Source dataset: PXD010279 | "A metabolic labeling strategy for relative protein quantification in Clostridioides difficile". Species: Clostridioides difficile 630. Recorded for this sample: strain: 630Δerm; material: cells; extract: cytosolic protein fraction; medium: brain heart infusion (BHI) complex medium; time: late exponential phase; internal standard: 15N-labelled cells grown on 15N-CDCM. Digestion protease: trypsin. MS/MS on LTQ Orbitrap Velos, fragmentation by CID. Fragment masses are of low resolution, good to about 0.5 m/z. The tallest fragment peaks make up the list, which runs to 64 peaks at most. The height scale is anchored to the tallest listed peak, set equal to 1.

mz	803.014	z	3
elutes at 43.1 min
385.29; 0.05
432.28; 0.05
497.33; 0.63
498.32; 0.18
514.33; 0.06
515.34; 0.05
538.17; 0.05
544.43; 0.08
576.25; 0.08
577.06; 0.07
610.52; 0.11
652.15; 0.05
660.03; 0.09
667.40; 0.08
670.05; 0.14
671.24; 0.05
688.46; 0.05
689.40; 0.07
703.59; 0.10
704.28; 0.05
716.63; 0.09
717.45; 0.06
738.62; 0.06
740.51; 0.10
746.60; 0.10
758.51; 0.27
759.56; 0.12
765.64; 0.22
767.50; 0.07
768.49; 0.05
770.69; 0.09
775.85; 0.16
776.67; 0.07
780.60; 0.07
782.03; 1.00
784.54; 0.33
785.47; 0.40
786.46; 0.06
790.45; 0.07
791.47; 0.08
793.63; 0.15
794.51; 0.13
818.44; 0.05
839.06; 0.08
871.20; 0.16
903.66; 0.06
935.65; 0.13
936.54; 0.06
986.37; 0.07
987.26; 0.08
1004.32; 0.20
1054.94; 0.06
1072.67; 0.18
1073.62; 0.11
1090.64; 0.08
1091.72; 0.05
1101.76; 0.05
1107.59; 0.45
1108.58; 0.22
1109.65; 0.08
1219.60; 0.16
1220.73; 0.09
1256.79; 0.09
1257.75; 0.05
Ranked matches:
1) IGETHEGASQMDWM[Oxidation]EQEKER - likely
2) IGETHEGASQM[Oxidation]DWMEQEKER - long shot
The doubt is over which residue is modified.
Protein match: Elongation factor G (fusA, Q18CF4)
Location: 40-59
Precursor neutral mass: 2406.020 Da
Fragment ions, assuming the first: y3 at 432.28; y5 at 689.40; y6 at 818.44; y8²⁺ at 576.25; y14²⁺ at 871.20; y15²⁺ at 935.65; y16²⁺ at 1004.32; y17³⁺ at 703.59; y18³⁺ at 746.60; y19³⁺ at 765.64; b5 at 538.17; b6 at 667.40